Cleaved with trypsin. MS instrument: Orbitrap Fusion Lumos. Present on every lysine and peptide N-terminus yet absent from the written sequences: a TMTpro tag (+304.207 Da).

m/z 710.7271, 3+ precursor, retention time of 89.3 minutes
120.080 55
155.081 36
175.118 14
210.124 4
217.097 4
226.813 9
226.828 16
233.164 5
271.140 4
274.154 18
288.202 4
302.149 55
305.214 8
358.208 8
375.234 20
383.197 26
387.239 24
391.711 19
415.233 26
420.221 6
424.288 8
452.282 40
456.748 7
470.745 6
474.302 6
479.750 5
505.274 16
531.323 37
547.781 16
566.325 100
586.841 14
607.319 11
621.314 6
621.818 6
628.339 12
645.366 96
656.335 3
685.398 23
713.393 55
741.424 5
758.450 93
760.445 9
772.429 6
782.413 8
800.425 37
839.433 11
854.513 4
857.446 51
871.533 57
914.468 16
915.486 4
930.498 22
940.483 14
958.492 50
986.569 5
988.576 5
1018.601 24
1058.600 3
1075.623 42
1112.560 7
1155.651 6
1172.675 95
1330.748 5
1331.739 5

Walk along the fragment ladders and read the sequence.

The precursor at m/z 710.7271, charge 3+, has a neutral mass of 2129.159 Da.

Stepping through the y ions from the C-terminus, beginning from water plus a proton (19.018):
y1 175.118: +156.100 = R
y2 288.202: +113.084 = L/I
y3 375.234: +87.032 = S
y4 474.302: +99.068 = V
y5 531.323: +57.021 = G
y6 645.366: +114.043 = N
y7 758.450: +113.084 = L/I
y8 871.533: +113.083 = L/I
y9 1018.601: +147.068 = F
y10 1075.623: +57.022 = G
y11 1172.675: +97.052 = P
y13 1330.748: +158.073 = a gap consistent with A + S, or G + T
Intact peptide (MH+) less the final y ion: 799.42 = an unread stretch

b ions, from the N-terminus, starting at a proton (1.007):
b1 452.282: +451.275 = F with the terminal +304.21
b2 566.325: +114.043 = N
b3 713.393: +147.068 = F
b4 800.425: +87.032 = S
b5 857.446: +57.021 = G
b6 958.492: +101.046 = T
b8 1112.560: +154.068 = a gap consistent with G + P

We match the spectrum to FNFSGTPGFLINGVSLR, calculated mass 2129.159 Da. Caveat: nothing in these steps tells L from I.

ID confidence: firm, 99%
Ion assignments: [(120.080, "imm(F)"), (155.081, "int(PG)"), (175.118, "y1"), (271.140, "int(NGV)"), (288.202, "y2"), (302.149, "int(PGF)"), (305.214, "tag ion"), (358.208, "y3-17"), (375.234, "y3"), (415.233, "int(PGFL)"), (424.288, "a1"), (452.282, "b1"), (474.302, "y4"), (531.323, "y5"), (566.325, "b2"), (586.841, "y11^2+"), (628.339, "y6-17"), (645.366, "y6"), (685.398, "a3"), (713.393, "b3"), (741.424, "y7-17"), (758.450, "y7"), (772.429, "a4"), (782.413, "b4-18"), (800.425, "b4"), (839.433, "b5-18"), (854.513, "y8-17"), (857.446, "b5"), (871.533, "y8"), (930.498, "a6"), (940.483, "b6-18"), (958.492, "b6"), (1018.601, "y9"), (1058.600, "y10-17"), (1075.623, "y10"), (1112.560, "b8"), (1155.651, "y11-17"), (1172.675, "y11"), (1330.748, "y13")]